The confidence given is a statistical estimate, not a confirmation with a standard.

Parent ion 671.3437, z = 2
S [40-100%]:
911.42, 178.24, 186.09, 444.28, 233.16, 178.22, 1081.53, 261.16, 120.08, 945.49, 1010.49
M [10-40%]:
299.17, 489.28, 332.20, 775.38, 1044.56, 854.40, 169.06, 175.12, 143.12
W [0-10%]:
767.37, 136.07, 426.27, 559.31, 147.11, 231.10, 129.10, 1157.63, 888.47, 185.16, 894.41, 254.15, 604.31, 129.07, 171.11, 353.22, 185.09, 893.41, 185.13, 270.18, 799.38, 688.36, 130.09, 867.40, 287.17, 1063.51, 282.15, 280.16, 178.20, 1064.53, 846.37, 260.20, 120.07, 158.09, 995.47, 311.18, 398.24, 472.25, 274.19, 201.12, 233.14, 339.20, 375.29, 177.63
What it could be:
1. FLAVGSYDNTVR, 99%
PTMs: none
Elemental formula: C60H92N16O19
Precursor error: +0.3 ppm
Share of listed intensity explained: 48%
Precursor neutral mass: 1340.673 Da
Order not shown by the fragments: F1-L2, N9-T10
Assignments:
120.08	Imm-F
136.07	Imm-Y
143.12	int(AV-CO)
158.09	y1-NH3
171.11	int(AV)
175.12	y1
185.13	int(LA)
201.12	int(TV)
233.16	a2
261.16	b2
274.19	y2
332.20	b3
472.25	y4-NH3
489.28	y4
604.31	y5
767.37	y6
854.40	y7
893.41	y8-H2O
911.42	y8
1010.49	y9
1063.51	y10-H2O
1081.53	y10
Likely interfering peptide: GQLVGLSEDPSIK (2+, m/z 671.87): y1 147.11, b2 186.09, y2 260.20, b3 299.17, b4 398.24, y4 444.28, y5 559.31, y6 688.36, y7 775.38, y8 888.47, y9 945.49, y10 1044.56, y11 1157.63

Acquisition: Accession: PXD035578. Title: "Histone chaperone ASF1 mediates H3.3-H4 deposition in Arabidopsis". Species: Arabidopsis thaliana. Sample details: strain: Col-0; method: IP-MS, 140 min gradient, Orbitrap. Digestion enzyme: trypsin. Note that fragmentation was by HCD.